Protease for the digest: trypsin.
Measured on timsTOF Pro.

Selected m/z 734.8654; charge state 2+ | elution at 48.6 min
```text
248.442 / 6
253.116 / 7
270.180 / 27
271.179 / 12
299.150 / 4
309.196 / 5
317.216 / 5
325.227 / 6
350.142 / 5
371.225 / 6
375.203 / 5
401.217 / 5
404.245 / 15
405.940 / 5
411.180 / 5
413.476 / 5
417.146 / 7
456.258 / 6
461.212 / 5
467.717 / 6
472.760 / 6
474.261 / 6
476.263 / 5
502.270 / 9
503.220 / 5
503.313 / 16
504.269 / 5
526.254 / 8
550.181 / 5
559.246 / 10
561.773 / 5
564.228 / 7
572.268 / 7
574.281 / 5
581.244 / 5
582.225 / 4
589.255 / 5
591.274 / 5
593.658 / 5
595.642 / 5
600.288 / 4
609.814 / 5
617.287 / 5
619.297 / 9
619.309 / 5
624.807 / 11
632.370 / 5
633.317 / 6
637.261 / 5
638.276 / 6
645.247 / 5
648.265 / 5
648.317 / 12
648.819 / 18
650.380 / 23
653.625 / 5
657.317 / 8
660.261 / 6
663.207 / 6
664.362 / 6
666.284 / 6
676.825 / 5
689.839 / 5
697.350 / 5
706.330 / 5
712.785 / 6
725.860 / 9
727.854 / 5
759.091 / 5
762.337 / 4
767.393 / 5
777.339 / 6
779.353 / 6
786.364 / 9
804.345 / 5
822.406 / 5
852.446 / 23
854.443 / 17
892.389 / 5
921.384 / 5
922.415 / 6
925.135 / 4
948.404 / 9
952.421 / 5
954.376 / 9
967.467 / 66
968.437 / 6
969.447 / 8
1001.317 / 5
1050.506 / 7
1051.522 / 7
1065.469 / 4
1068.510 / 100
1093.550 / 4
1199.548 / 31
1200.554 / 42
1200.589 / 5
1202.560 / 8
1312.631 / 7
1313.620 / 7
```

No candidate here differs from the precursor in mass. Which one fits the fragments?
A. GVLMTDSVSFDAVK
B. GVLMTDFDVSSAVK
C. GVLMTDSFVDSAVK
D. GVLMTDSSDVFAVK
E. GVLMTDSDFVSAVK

Option E, GVLMTDSDFVSAVK. Series b and y, matched ions: 11 for A, 12 for B, 12 for C, 11 for D and 14 for E.

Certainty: 99%
Fragment matches:
- 317.216: y3
- 404.245: y4
- 503.313: y5
- 650.380: y6
- 852.446: y8
- 967.467: y9
- 1068.510: y10
- 1199.548: y11
- 600.288: y11²⁺
- 1312.631: y12
- 270.180: b3
- 401.217: b4
- 502.270: b5
- 617.287: b6
- 1065.469: b10
- 632.370: y6-H2O
- 1050.506: y10-H2O
- 526.254: y10-NH3²⁺
- 591.274: y11-H2O²⁺
- 648.317: y12-NH3²⁺
- 697.350: y13-H2O²⁺
- 948.404: b9-H2O
- 725.860: precursor-H2O²⁺
- 648.819: y12-NH3²⁺ M+1
- 1200.554: y11 M+1